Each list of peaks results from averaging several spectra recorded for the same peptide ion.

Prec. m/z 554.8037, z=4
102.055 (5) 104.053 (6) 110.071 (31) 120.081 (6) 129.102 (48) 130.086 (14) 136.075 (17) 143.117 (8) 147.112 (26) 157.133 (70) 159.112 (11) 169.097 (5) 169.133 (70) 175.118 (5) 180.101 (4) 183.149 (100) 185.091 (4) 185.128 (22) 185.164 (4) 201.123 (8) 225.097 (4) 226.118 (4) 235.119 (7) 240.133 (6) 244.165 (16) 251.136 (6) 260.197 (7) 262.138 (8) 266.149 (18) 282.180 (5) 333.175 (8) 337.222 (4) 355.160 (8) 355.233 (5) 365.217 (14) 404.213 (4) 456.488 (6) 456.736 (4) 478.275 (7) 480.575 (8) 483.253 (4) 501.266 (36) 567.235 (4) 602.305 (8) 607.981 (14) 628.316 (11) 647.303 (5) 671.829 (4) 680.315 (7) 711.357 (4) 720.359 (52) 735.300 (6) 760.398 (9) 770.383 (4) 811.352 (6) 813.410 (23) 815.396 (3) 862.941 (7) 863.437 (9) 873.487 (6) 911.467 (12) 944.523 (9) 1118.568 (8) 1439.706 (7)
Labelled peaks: {"104.053": "immonium M", "110.071": "immonium H", "129.102": "y1-H2O", "130.086": "y1-NH3", "147.112": "y1", "157.133": "a2", "169.097": "int. PA", "185.091": "int. PS", "185.128": "b2", "225.097": "int. SH", "240.133": "int. PAA", "251.136": "y5^2", "262.138": "y2", "282.180": "b3", "333.175": "y3", "355.160": "int. PAAD", "404.213": "y4", "480.575": "y13^3", "483.253": "y5-H2O", "501.266": "y5", "567.235": "int. PSHC(+71.04)A", "607.981": "y17^3", "628.316": "y11^2", "671.829": "y12^2", "680.315": "int. PSHC(+71.04)AL", "711.357": "y13-H2O^2", "720.359": "y13^2", "760.398": "y7", "813.410": "y15^2", "862.941": "y16^2", "863.437": "y16^2 13C", "873.487": "y8", "911.467": "y17^2", "944.523": "y9", "1118.568": "y10", "1439.706": "y13"}
Peptide call: ALPLPVSVPSHC(+71.04)ALMKPAADK
ID confidence: very strong
Elemental formula: C99H166N26O27S2
Explained intensity: 59%
Cleavages seen: 17 of 20
Stretches of unproven order: A1-L2, S7-V8, M15-K16

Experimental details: Sample organism: Escherichia coli. Precursors were fragmented using HCD.